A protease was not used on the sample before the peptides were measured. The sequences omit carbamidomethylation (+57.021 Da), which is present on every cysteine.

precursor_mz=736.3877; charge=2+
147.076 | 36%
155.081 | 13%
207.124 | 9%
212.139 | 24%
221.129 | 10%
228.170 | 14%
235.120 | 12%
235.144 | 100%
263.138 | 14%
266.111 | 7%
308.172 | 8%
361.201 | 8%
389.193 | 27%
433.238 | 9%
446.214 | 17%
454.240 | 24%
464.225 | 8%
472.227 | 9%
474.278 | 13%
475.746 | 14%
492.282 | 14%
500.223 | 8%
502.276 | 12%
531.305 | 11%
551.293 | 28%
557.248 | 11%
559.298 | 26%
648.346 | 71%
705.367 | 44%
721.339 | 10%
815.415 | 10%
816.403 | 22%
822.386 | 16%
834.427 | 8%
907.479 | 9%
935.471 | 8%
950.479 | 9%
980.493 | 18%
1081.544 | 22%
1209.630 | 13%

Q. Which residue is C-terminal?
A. Glutamine [Q].

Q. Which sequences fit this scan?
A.
1) YVKTFQGPPHGIQ (99%)

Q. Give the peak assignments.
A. 147.076 y1, 155.081 internal GP, 207.124 internal PH-28, 228.170 internal VK, 235.120 internal PH, 235.144 a2, 263.138 b2, 308.172 internal HGI, 389.193 internal GPPH, 454.240 y4, 492.282 b4, 502.276 internal PPHGI, 551.293 y5, 648.346 y6, 705.367 y7, 816.403 y8-17, 980.493 y9, 1081.544 y10, 1209.630 y11

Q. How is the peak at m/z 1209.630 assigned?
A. m/z 1209.630 corresponds to y11, i.e. the last 11 residues (KTFQGPPHGIQ), charge 1+.

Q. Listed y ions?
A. y1, y4, y5, y6, y7, y9, y10 and y11.

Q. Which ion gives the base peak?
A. m/z 235.144: a2, the first 2 residues (YV), charge 1+, minus CO.